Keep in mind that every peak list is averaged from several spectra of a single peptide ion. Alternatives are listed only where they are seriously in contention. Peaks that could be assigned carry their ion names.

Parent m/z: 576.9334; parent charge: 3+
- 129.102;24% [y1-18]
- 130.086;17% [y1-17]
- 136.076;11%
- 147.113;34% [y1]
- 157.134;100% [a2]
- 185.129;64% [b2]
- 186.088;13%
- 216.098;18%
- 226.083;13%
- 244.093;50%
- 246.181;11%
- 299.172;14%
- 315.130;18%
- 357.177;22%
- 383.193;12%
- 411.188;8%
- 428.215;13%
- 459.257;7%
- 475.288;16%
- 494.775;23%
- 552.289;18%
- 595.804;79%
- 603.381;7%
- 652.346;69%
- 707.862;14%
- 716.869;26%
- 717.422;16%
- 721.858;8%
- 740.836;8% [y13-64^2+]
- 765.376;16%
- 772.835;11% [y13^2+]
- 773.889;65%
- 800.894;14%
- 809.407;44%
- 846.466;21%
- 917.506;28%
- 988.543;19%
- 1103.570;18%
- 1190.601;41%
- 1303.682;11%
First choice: LASVDQFRDSM(ox)DNSK - 60%

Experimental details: The biological material was derived from Escherichia coli. How were the ions fragmented? By HCD.